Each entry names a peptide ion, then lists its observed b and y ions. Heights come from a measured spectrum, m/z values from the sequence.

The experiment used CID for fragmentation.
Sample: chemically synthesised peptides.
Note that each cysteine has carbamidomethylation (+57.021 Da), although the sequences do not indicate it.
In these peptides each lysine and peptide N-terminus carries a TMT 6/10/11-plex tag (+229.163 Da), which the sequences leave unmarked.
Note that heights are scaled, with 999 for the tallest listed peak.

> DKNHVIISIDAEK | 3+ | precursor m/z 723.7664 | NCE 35
345.197; 70 <b1+>
351.731; 10 <b2++>
376.276; 160 <y1+>
408.753; 40 <b3++>
446.253; 10 <y6++>
477.282; 490 <b4++>
505.318; 130 <y2+>
526.816; 759 <b5++>
559.337; 10 <y8++>
576.355; 400 <y3+>
583.358; 999 <b6++>
639.900; 759 <b7++>
677.401; 10 <y10++>
683.416; 310 <b8++>
691.382; 579 <y4+>
702.455; 380 <b2+>
739.958; 30 <b9++>
797.472; 539 <b10++>
804.466; 200 <y5+>
816.498; 50 <b3+>
832.990; 170 <b11++>
891.498; 400 <y6+>
897.512; 180 <b12++>
913.051; 120 <y12++>
953.557; 20 <b4+>
1004.583; 270 <y7+>
1052.625; 20 <b5+>
1117.667; 260 <y8+>
1216.735; 40 <y9+>

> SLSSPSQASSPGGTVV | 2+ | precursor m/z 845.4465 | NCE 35
430.286; 63 <b2+>
517.318; 79 <b3+>
529.298; 666 <y6+>
604.350; 222 <b4+>
616.330; 222 <y7+>
703.362; 111 <y8+>
774.399; 95 <y9+>
788.435; 159 <b6+>
902.458; 32 <y10+>
916.494; 206 <b7+>
987.531; 270 <b8+>
989.490; 48 <y11+>
1074.563; 365 <b9+>
1086.543; 95 <y12+>
1161.595; 999 <b10+>
1173.575; 32 <y13+>
1260.607; 16 <y14+>
1315.669; 16 <b12+>
1372.691; 16 <b13+>
1373.691; 16 <y15+>

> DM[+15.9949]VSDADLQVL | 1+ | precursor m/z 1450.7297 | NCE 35
492.233; 21 <b2+>
591.301; 53 <b3+>
678.333; 42 <b4+>
793.360; 431 <b5+>
864.397; 116 <b6+>
979.424; 831 <b7+>
1092.508; 337 <b8+>
1106.540; 21 <y10+>
1220.567; 925 <b9+>
1319.635; 999 <b10+>

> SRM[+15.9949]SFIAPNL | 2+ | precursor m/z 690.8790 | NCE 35
343.198; 699 <y3+>
414.235; 300 <y4+>
484.265; 200 <b6++>
519.784; 500 <b7++>
568.310; 200 <b8++>
625.332; 799 <b9++>
967.523; 300 <b6+>
1038.560; 999 <b7+>

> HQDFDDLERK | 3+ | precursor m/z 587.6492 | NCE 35
188.642; 10 <y1++>
248.147; 20 <b2++>
266.692; 130 <y2++>
305.661; 30 <b3++>
331.213; 10 <y3++>
367.229; 80 <b1+>
376.276; 150 <y1+>
379.195; 40 <b4++>
387.755; 959 <y4++>
436.709; 80 <b5++>
445.269; 989 <y5++>
494.222; 190 <b6++>
495.288; 60 <b2+>
502.782; 20 <y6++>
532.377; 30 <y2+>
550.764; 20 <b7++>
576.317; 999 <y7++>
610.315; 470 <b3+>
615.285; 20 <b8++>
633.830; 70 <y8++>
693.336; 20 <b9++>
697.859; 110 <y9++>
757.383; 60 <b4+>
774.503; 20 <y4+>
872.410; 390 <b5+>
889.530; 20 <y5+>
987.437; 300 <b6+>
1100.521; 10 <b7+>
1229.564; 30 <b8+>

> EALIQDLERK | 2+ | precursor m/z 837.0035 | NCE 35
359.213; 220 <b1+>
376.276; 270 <y1+>
430.250; 260 <b2+>
532.377; 300 <y2+>
543.334; 440 <b3+>
565.840; 30 <y7++>
622.382; 40 <y8++>
649.369; 110 <b9++>
656.418; 260 <b4+>
657.901; 789 <y9++>
661.419; 50 <y3+>
774.503; 999 <y4+>
784.477; 180 <b5+>
889.530; 150 <y5+>
899.504; 919 <b6+>
1012.588; 90 <b7+>
1017.589; 210 <y6+>
1130.673; 210 <y7+>
1141.630; 220 <b8+>
1243.757; 100 <y8+>
1297.731; 170 <b9+>
1314.794; 180 <y9+>

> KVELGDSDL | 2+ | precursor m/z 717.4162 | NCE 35
464.815; 60 <b4++>
493.326; 40 <b5++>
550.839; 919 <b6++>
587.428; 50 <b1+>
594.355; 90 <b7++>
619.293; 20 <y6+>
651.869; 999 <b8++>
686.497; 30 <b2+>
815.539; 60 <b3+>
928.623; 30 <b4+>
985.645; 10 <b5+>
1100.672; 20 <b6+>

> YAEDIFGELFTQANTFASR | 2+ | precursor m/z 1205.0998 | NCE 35
393.234; 100 <b1+>
464.271; 110 <b2+>
480.257; 50 <y4+>
581.304; 30 <y5+>
593.313; 160 <b3+>
628.325; 40 <y11++>
695.347; 70 <y6+>
708.340; 999 <b4+>
766.384; 140 <y7+>
821.424; 340 <b5+>
894.443; 150 <y8+>
908.947; 20 <y16++>
968.493; 320 <b6+>
995.490; 220 <y9+>
1008.987; 20 <y18++>
1025.514; 120 <b7+>
1142.559; 320 <y10+>
1154.557; 440 <b8+>
1255.643; 300 <y11+>
1267.641; 260 <b9+>
1384.686; 110 <y12+>
1414.709; 190 <b10+>
1441.707; 440 <y13+>
1515.757; 90 <b11+>
1588.775; 450 <y14+>
1643.815; 90 <b12+>
1701.859; 669 <y15+>
1714.853; 70 <b13+>
1816.886; 170 <y16+>
1828.896; 40 <b14+>
1929.943; 40 <b15+>
1945.929; 50 <y17+>

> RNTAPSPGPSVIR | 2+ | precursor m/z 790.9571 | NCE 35
288.203; 20 <y2+>
386.271; 230 <b1+>
387.271; 50 <y3+>
406.735; 20 <y8++>
428.746; 10 <b6++>
455.261; 40 <y9++>
474.303; 30 <y4+>
490.780; 30 <y10++>
500.314; 90 <b2+>
505.783; 50 <b8++>
541.304; 30 <y11++>
554.309; 70 <b9++>
571.356; 70 <y5+>
597.825; 10 <b10++>
598.325; 190 <y12++>
601.362; 110 <b3+>
628.378; 130 <y6+>
647.359; 300 <b11++>
672.399; 230 <b4+>
703.901; 450 <b12++>
725.430; 370 <y7+>
769.452; 999 <b5+>
812.462; 40 <y8+>
856.484; 210 <b6+>
909.515; 400 <y9+>
953.537; 10 <b7+>
980.552; 290 <y10+>
1010.558; 90 <b8+>
1081.600; 230 <y11+>
1194.643; 30 <b10+>
1195.643; 529 <y12+>
1293.711; 80 <b11+>
1406.795; 490 <b12+>

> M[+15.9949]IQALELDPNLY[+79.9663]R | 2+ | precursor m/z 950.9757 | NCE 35
377.206; 60 <b1+>
490.290; 50 <b2+>
531.233; 20 <y3+>
606.787; 10 <y9++>
618.348; 30 <b3+>
645.276; 30 <y4+>
689.385; 40 <b4+>
706.334; 20 <y11++>
742.328; 999 <y5+>
762.877; 10 <y12++>
802.469; 50 <b5+>
857.355; 70 <y6+>
931.512; 90 <b6+>
970.439; 40 <y7+>
1044.596; 50 <b7+>
1099.482; 30 <y8+>
1159.623; 579 <b8+>
1212.566; 30 <y9+>
1283.603; 30 <y10+>
1370.719; 10 <b10+>
1411.662; 50 <y11+>
1524.746; 80 <y12+>
1726.832; 20 <b12+>

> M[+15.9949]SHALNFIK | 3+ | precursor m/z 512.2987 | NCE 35
301.152; 190 <b3++>
336.670; 430 <b4++>
375.739; 50 <y4++>
376.276; 569 <y1+>
377.206; 80 <b1+>
393.212; 470 <b5++>
432.281; 30 <y5++>
450.234; 999 <b6++>
467.800; 20 <y6++>
489.360; 559 <y2+>
523.768; 410 <b7++>
579.845; 40 <y8++>
580.310; 250 <b8++>
601.297; 100 <b3+>
636.428; 230 <y3+>
672.334; 90 <b4+>
750.471; 330 <y4+>
785.418; 50 <b5+>
863.555; 80 <y5+>

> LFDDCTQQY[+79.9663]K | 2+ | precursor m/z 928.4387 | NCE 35
343.254; 70 <b1+>
376.276; 150 <y1+>
490.323; 70 <b2+>
605.350; 460 <b3+>
619.305; 150 <y2+>
720.377; 569 <b4+>
747.364; 110 <y3+>
757.315; 40 <y9++>
875.423; 100 <y4+>
880.407; 999 <b5+>
976.470; 80 <y5+>
981.455; 60 <b6+>
1109.513; 50 <b7+>
1136.501; 130 <y6+>
1237.572; 50 <b8+>
1251.528; 460 <y7+>
1366.555; 80 <y8+>
1480.602; 40 <b9+>
1513.623; 100 <y9+>

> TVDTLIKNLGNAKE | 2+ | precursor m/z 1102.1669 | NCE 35
331.218; 40 <b1+>
430.286; 70 <b2+>
505.318; 150 <y2+>
545.313; 719 <b3+>
576.355; 140 <y3+>
615.397; 20 <b7++>
646.361; 200 <b4+>
666.406; 130 <y8++>
672.419; 60 <b8++>
690.398; 100 <y4+>
722.948; 130 <y9++>
728.961; 60 <b9++>
747.420; 490 <y5+>
757.471; 70 <b10++>
759.445; 360 <b5+>
779.490; 100 <y10++>
814.493; 130 <b11++>
830.014; 999 <y11++>
850.011; 80 <b12++>
860.504; 290 <y6+>
872.529; 320 <b6+>
887.527; 190 <y12++>
937.062; 130 <y13++>
974.547; 529 <y7+>
1028.640; 839 <b13++>
1229.787; 400 <b7+>
1331.805; 609 <y8+>
1343.830; 330 <b8+>
1444.889; 250 <y9+>
1456.914; 280 <b9+>
1513.935; 110 <b10+>
1557.973; 100 <y10+>
1627.978; 130 <b11+>
1659.021; 450 <y11+>
1699.015; 140 <b12+>
1774.047; 110 <y12+>
1873.116; 60 <y13+>

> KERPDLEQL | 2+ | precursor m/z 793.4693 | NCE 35
485.316; 20 <b4++>
542.829; 999 <b5++>
587.428; 60 <b1+>
599.371; 90 <b6++>
663.893; 380 <b7++>
714.367; 210 <y6+>
716.471; 210 <b2+>
727.922; 250 <b8++>
870.468; 120 <y7+>
872.572; 80 <b3+>
999.511; 50 <y8+>
1084.651; 40 <b5+>
1326.778; 20 <b7+>